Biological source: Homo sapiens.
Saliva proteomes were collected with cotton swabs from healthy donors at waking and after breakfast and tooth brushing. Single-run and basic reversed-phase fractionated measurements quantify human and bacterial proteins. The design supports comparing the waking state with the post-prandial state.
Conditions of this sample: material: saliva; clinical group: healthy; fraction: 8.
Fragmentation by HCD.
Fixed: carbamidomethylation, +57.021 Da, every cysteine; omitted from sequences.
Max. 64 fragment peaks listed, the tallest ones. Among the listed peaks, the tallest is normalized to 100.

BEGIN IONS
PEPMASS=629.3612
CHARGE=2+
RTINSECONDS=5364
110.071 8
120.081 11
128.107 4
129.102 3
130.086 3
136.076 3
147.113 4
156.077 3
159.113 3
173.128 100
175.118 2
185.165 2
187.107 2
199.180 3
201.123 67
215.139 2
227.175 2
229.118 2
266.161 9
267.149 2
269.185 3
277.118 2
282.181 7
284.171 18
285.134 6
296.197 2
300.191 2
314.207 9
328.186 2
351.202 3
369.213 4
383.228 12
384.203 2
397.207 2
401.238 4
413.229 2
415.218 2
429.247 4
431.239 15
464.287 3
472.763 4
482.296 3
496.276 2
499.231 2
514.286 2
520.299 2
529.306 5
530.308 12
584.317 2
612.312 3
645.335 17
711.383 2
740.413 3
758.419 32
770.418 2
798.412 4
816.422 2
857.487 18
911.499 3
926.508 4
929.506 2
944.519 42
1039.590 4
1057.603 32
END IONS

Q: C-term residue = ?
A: Lysine, symbol K.

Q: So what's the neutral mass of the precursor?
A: 1256.708 Da [(m/z − 1.00728) × 2].

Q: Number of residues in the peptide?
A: 11 amino acid residues.

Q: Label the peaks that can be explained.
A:
  110.071 H immonium
  120.081 F immonium
  129.102 y1-H2O
  130.086 y1-NH3
  147.113 y1
  159.113 internal SV-CO
  173.128 a2
  187.107 internal SV
  199.180 internal IL-CO
  201.123 b2
  227.175 internal IL
  229.118 internal ID
  266.161 y2-H2O
  282.181 internal LSV-H2O
  284.171 y2
  285.134 internal FH
  296.197 b3-H2O
  300.191 internal LSV
  314.207 b3
  328.186 internal VID
  383.228 b4-H2O
  384.203 internal VFH
  401.238 b4
  413.229 y3-H2O
  415.218 internal SVID
  429.247 y7^2
  431.239 y3
  472.763 y8^2
  482.296 b5-H2O
  499.231 internal DVFH
  520.299 y9-H2O^2
  529.306 y9^2
  530.308 y4
  645.335 y5
  740.413 y6-H2O
  758.419 y6
  857.487 y7
  926.508 y8-H2O
  944.519 y8
  1039.590 y9-H2O
  1057.603 y9

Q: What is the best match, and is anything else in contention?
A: {"SILSVIDVFHK": 0.99}

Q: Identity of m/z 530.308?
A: m/z 530.308 is due to y4, that is, the last 4 residues (VFHK), charge 1+.

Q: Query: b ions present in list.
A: b2, b3 and b4.

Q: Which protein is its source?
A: Repetin (RPTN, Q6XPR3), residues 7 to 17.